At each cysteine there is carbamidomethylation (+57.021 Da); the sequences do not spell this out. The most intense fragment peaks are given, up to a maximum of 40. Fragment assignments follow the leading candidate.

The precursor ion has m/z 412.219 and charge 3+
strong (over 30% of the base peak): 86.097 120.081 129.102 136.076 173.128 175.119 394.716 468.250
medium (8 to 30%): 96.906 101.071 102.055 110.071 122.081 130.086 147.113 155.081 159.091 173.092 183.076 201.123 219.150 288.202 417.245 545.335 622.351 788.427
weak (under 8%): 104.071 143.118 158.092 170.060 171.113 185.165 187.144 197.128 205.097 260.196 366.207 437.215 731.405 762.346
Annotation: immonium L/I (86.097), a1 (102.055), immonium F (120.081), int AV-CO (143.118), y1-NH3 (158.092), int AV (171.113), a2 (173.092), y1 (175.119), b2-H2O (183.076), int FG (205.097), y2 (288.202), y6++ (366.207), y7++ (394.716), y3 (417.245), y8++ (468.250), y4 (545.335), y6 (731.405), y7 (788.427)
Leading candidate: EAVFGGEKEIR, confident
Mods: none | Elemental formula: C54H87N15O18 | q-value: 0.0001 | Order taken from the database: E1-V3, G6-E7

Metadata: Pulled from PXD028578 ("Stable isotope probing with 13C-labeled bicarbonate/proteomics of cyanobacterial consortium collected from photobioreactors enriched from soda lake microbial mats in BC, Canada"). Sample details: organism: cyanobacterial consortium (Candidatus Phormidium alkaliphilum with heterotrophic bacteria); material: cell pellet; treatment: 13C-bicarbonate (2% 13C); setting: stirred photobioreactor, 16:8 h light:dark. The sample was digested using trypsin. Fragment spectra were generated by HCD and measured on Q Exactive.